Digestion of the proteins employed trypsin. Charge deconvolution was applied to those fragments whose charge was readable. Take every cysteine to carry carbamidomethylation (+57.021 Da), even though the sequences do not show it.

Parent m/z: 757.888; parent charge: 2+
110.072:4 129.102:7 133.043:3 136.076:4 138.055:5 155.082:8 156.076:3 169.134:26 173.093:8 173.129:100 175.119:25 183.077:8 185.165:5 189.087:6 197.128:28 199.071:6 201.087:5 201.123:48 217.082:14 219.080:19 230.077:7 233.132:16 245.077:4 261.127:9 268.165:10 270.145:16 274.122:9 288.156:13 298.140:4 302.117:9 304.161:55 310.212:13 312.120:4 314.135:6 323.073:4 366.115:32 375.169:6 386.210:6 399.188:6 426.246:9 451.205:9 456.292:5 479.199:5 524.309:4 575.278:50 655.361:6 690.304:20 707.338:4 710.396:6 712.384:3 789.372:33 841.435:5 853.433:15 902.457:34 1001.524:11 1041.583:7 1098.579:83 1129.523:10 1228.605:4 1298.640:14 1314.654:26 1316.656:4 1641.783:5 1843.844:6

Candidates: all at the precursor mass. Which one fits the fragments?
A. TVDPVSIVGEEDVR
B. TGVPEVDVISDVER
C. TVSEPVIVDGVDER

C. Series b and y, matched ions: 4 for A, 2 for B and 11 for C.

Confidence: 0.99
Fragment assignments: 169.134 int. PV-CO, 173.129 a2, 175.119 y1, 189.087 int. SE-CO, 197.128 int. PV, 199.071 int. SE-H2O, 201.123 b2, 217.082 int. SE, 245.077 int. DE, 270.145 b3-H2O, 288.156 b3, 304.161 y2, 310.212 int. PVI, 314.135 int. SEP, 399.188 b4-H2O, 524.309 int. PVIVD, 575.278 y5, 690.304 y6, 789.372 y7, 902.457 y8, 1001.524 y9, 1098.579 y10, 1314.654 y12